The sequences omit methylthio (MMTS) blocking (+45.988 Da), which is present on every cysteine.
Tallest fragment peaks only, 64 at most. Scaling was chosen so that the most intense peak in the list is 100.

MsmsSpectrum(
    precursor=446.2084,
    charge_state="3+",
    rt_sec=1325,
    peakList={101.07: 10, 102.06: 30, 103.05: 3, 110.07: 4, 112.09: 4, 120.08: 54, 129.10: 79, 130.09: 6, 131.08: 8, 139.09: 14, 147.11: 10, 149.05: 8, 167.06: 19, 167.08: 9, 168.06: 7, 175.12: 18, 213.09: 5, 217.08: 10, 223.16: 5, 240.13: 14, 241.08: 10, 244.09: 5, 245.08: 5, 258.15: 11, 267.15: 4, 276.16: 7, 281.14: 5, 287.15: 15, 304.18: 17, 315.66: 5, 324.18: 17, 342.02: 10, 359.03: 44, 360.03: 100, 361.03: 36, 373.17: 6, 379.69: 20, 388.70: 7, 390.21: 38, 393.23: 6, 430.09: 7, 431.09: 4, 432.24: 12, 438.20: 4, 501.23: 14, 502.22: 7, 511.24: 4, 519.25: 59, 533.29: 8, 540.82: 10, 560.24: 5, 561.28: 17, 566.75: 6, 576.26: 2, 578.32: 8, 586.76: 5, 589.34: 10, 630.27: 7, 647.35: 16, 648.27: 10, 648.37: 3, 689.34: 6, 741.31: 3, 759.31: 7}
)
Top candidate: FRQEQEENEK (99%)
Formula: C55H85N17O22
Calculated mass: 1335.6055 Da
Cleavages seen: 6 of 9
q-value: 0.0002
Interpreted peaks:
101.07	imm. Q
102.06	imm. E
112.09	imm. R-17
120.08	imm. F
129.10	y1-18
130.09	y1-17
147.11	y1
258.15	y2-18
276.16	y2
281.14	b4^2
287.15	b2-17
304.18	b2
373.17	y3-17
432.24	b3
501.23	y4-18
533.29	a4
561.28	b4
630.27	y5-18
689.34	b5
759.31	y6-17

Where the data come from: The origin of the sample is Saccharomyces cerevisiae. Sample conditions: material: whole cell lysate, affinity pulldown eluate; medium: YPD; time: mid-exponential phase. The proteins had been digested by trypsin. Instrument for these spectra: Q Exactive.